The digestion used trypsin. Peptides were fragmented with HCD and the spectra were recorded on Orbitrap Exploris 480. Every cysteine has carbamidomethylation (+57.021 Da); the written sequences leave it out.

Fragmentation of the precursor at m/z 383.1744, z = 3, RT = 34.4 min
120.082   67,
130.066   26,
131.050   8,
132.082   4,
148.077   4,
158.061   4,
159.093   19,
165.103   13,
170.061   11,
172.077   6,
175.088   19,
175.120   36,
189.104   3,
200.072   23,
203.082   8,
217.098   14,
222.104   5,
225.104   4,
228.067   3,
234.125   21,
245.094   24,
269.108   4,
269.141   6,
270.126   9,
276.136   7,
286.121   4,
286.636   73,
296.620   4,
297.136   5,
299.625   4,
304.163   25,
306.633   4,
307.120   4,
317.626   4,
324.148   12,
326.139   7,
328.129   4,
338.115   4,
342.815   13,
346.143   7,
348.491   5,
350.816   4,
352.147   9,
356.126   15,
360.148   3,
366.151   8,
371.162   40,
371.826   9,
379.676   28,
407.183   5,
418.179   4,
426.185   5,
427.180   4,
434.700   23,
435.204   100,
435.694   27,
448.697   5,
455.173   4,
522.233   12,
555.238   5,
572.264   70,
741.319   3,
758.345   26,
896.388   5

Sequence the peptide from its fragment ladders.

The neutral mass is 1146.501 Da for the 3+ precursor at m/z 383.1744.

Reading from the C-terminal end, the y series starts at water plus a proton (19.018):
y1 175.120: +156.102 = R
y2 304.163: +129.043 = E
y3 435.204: +131.041 = M
y4 572.264: +137.060 = H
y5 758.345: +186.081 = W
End of the y ladder to MH+: 389.16 = an open gap

Partial sequence: [gap 389.16]WHMER.

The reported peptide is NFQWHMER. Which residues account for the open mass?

Gap 389.16 -> NFQ (389.170)
Its calculated mass is 1146.503 Da, and the precursor gives 1146.501.

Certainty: 99%
Annotation: y1 +R (175.120) | y2 +E (304.163) | y3 +M (435.204) | y4 +H (572.264) | y4(2+) (286.636) | y5 +W (758.345) | y5(2+) (379.676) | y3-NH3 (418.179) | y4-NH3 (555.238) | y5-NH3 (741.319) | y5-NH3(2+) (371.162) | y6-H2O(2+) (434.700) | b2-NH3 (245.094) | a2 (234.125) | int. HM (269.108) | int. FQ (276.136) | int. WH (324.148) | F immonium (120.082) | W immonium (159.093)